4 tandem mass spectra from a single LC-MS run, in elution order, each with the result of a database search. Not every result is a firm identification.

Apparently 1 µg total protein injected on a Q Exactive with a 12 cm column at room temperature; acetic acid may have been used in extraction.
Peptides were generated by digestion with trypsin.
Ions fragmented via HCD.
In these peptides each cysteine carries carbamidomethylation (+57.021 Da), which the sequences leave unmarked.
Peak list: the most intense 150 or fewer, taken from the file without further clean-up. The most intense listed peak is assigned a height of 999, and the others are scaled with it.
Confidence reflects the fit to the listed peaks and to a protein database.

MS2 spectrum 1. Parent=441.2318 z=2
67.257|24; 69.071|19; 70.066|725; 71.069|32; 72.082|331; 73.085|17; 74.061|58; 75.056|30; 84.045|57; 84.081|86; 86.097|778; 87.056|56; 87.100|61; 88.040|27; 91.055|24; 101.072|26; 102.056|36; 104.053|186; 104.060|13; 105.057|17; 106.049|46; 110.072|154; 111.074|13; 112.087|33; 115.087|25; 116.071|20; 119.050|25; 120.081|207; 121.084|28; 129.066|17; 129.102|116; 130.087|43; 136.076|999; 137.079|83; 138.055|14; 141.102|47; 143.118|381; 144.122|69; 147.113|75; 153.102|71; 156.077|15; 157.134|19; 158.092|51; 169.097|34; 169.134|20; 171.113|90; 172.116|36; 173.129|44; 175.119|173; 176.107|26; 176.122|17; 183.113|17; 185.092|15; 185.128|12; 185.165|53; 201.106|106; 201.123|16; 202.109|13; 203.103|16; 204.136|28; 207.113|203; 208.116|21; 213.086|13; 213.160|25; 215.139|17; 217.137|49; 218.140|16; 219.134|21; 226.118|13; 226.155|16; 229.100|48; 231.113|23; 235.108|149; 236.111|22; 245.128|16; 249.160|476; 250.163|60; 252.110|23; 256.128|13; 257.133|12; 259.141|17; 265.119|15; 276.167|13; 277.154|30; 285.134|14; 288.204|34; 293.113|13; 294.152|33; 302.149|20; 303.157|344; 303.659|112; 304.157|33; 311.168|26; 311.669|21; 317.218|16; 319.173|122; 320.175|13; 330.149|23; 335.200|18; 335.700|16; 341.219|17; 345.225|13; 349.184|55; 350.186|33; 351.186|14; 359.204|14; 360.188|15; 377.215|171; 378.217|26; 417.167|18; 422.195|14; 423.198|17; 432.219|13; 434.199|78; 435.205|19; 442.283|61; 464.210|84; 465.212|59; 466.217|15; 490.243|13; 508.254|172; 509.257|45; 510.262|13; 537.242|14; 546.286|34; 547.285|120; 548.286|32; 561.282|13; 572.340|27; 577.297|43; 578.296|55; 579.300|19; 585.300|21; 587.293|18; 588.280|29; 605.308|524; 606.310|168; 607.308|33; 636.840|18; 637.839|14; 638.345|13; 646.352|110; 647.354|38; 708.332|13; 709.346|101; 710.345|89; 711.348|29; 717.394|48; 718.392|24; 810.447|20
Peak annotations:
  70.066 imm(P)
  71.069 imm(P) isotope
  74.061 imm(T)
  86.097 imm(L/I)
  87.100 imm(L/I) isotope
  104.053 imm(M)
  105.057 imm(M) isotope
  112.087 imm(R-NH3)
  136.076 imm(Y)
  137.079 imm(Y) isotope
  158.092 y1-NH3
  175.119 y1
  176.122 y1 isotope
  185.092 internal-TT-H2O
  201.106 internal-PM-CO
  202.109 internal-PM-CO isotope
  203.103 internal-TT
  229.100 internal-PM
  249.160 a2
  250.163 a2 isotope
  259.141 b2-H2O
  276.167 y2
  277.154 b2
  294.152 y5-H2O²⁺
  303.157 y5²⁺
  303.659 y5²⁺ isotope
  330.149 internal-PMT
  359.204 y3-H2O
  360.188 y3-NH3
  377.215 y3
  378.217 y3 isotope
  490.243 y4-H2O
  508.254 y4
  509.257 y4 isotope
  510.262 y4 2nd isotope
  587.293 y5-H2O
  588.280 b5-H2O
  605.308 y5
  606.310 y5 isotope
  607.308 y5 2nd isotope
Possible peptides: {"YIPMTTR": "80%"}
Likely co-fragmented peptide: GIMIDSSR (2+, m/z 439.72): b2 171.113, y3 349.184, y4 464.210, y5 577.297, y6 708.332

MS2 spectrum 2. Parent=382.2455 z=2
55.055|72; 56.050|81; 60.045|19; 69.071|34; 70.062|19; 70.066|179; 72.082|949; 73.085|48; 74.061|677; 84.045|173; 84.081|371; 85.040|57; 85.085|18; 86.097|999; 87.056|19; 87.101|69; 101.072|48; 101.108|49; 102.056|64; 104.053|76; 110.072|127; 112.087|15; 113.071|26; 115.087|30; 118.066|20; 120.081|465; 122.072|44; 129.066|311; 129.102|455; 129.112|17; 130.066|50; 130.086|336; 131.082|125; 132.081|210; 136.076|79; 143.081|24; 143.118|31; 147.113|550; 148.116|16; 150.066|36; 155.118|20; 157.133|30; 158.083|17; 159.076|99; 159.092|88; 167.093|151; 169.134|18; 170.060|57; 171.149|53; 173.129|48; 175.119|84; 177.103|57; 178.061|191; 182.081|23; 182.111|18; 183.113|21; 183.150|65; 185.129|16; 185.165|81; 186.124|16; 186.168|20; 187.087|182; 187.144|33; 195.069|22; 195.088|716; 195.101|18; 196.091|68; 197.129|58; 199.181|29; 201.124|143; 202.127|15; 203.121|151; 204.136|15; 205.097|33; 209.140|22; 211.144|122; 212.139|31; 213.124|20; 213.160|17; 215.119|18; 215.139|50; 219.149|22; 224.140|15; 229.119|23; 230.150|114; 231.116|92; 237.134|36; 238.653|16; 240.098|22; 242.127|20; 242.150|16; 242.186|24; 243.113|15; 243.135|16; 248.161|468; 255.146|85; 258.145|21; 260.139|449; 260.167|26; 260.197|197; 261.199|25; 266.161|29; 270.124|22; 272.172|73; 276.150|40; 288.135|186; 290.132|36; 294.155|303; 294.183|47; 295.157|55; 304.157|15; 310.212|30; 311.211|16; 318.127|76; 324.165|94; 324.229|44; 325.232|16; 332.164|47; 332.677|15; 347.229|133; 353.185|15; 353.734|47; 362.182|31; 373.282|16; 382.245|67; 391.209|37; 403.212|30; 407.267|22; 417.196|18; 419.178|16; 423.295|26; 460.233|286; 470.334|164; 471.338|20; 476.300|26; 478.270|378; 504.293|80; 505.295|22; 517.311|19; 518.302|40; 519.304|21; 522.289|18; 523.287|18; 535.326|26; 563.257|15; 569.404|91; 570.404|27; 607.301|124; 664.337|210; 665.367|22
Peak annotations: no assignments
Possible peptides: not identified

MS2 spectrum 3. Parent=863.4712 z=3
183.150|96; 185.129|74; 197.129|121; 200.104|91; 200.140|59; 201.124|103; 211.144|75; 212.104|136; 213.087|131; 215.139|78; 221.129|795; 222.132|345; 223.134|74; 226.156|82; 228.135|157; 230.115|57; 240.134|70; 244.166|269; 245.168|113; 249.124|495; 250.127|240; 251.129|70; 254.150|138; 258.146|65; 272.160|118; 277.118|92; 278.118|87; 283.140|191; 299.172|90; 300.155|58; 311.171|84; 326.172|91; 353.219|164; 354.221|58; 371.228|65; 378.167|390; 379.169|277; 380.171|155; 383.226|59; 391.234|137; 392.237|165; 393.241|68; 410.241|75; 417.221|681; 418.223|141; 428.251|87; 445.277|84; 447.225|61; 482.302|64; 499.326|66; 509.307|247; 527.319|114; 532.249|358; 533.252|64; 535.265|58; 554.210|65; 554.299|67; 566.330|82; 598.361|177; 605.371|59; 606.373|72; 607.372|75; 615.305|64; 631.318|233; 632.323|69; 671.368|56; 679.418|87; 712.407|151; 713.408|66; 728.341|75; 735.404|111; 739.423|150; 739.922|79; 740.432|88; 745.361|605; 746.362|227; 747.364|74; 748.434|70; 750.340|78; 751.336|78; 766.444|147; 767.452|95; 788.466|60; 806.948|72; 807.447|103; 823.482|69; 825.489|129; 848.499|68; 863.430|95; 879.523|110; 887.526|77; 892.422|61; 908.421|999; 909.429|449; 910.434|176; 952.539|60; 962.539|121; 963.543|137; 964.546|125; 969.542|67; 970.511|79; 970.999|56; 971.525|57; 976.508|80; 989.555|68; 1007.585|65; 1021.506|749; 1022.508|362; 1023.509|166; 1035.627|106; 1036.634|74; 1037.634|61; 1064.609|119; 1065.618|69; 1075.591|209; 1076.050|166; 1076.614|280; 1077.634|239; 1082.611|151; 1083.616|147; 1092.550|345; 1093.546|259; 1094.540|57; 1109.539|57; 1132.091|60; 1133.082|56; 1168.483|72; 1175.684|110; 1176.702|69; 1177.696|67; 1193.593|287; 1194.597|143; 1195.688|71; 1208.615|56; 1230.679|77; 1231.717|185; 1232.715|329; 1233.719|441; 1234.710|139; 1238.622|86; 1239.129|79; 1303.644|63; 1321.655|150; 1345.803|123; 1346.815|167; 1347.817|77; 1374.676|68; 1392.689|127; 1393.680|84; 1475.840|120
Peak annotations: no assignments
Possible peptides: no reliable match
Several fragments fit a peptide of similar m/z: LGTVGVGLSIAGGIAQTALYNVDGGQR (3+, m/z 863.14): b3 272.160, b4 371.228, y4 417.221, b5 428.251, b6 527.319, y5 532.249, y6 631.318, y7 745.361, y8 908.421, y9 1021.506, y10 1092.550, y11 1193.593, y12 1321.655, y13 1392.689

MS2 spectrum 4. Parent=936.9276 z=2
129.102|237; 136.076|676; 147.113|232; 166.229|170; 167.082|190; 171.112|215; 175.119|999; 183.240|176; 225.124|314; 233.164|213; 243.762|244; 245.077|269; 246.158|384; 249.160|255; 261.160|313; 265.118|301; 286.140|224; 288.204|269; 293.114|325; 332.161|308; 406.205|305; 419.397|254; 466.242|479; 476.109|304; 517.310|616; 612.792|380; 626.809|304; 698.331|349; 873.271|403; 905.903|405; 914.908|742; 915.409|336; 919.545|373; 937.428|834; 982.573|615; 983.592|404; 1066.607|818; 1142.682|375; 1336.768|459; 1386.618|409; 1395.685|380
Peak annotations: no assignments
Possible peptides: no reliable match